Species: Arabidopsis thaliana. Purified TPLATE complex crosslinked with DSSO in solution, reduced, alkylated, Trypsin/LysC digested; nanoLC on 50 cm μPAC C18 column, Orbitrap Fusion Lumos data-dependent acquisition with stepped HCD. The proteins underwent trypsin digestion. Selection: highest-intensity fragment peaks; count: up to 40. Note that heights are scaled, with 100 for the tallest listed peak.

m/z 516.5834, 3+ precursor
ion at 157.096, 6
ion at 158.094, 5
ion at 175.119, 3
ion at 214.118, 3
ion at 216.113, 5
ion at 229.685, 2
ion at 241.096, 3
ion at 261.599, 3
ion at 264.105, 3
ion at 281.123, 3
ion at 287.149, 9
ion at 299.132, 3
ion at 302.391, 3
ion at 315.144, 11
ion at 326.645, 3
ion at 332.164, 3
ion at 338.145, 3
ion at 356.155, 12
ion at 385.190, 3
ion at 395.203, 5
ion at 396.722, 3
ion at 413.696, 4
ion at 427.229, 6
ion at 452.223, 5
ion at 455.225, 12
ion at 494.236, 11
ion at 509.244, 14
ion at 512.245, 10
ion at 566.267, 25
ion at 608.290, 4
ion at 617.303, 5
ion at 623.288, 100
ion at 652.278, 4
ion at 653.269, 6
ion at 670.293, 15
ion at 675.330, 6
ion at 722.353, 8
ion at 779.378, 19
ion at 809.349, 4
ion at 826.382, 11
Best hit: (cam)-WAPGGSGVGVGGGGGYR, 75%
Ions assigned:
623.288 → y7
566.267 → y6
779.378 → y9
670.293 → b7
509.244 → y5
455.225 → int(PGGSGV)
356.155 → int(PGGSG)
315.144 → b2
826.382 → b9
287.149 → a2
722.353 → y8
157.096 → int(GV)
617.303 → y15 2+
216.113 → a1
452.223 → y4
395.203 → y3
158.094 → y1-NH3
652.278 → b7-H2O
608.290 → y15-H2O 2+
214.118 → int(GVG)
175.119 → y1
299.132 → int(PGGS)